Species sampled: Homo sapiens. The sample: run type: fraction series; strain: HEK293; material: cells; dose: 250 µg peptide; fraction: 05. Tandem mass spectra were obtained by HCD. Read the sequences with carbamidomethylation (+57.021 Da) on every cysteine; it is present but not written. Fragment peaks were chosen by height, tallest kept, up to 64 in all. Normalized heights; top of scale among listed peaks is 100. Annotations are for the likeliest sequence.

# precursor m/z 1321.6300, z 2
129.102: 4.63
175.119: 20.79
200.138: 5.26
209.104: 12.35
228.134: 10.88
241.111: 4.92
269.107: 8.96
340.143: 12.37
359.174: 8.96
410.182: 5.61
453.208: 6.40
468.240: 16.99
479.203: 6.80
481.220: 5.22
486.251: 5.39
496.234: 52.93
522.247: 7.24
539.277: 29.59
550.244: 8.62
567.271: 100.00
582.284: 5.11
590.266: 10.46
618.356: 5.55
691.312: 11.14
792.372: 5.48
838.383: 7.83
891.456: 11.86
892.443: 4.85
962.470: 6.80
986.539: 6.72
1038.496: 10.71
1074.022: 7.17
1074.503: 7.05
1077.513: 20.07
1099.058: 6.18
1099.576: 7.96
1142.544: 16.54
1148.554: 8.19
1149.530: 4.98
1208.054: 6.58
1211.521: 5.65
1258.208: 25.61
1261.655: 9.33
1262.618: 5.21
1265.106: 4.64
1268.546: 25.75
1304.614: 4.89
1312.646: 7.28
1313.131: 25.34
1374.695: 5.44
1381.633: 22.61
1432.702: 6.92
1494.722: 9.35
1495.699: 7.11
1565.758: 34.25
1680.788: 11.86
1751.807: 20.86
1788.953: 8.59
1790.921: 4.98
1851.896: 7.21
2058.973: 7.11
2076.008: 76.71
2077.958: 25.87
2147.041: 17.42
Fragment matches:
mz,ion
175.12,y1
453.21,y3
590.27,y4
691.31,y5
838.38,y6
1211.52,y9
1268.55,y10
1381.63,y11
1494.72,y12
1565.76,y13
1680.79,y14
1751.81,y15
2076.01,y18
1038.50,y18^2
2147.04,y19
1074.02,y19^2
1142.54,y20^2
1208.05,y21^2
228.13,b2
359.17,b3
496.23,b4
567.27,b5
792.37,b7
891.46,b8
962.47,b9
1077.51,b10
1148.55,b11
1261.66,b12
1374.70,b13
2058.97,y18-NH3
479.20,b4-NH3
550.24,b5-NH3
200.14,a2
468.24,a4
539.28,a5
1312.65,parent-H2O^2
1313.13,parent-NH3^2
209.10,internal HA
241.11,internal MH-CO
269.11,internal MH
340.14,internal MHA
582.28,internal PQVADA
Best match: NLMHAPQVADAILGNQMFTHYDR (prob. 99%)
Modified residues: none
Monoisotopic mass: 2641.2530 Da
Organism: Homo sapiens
Neutral mass: 2641.245 Da
Stretches of unproven order: N1-L2, P6-Q7, N15-M17, Y21-D22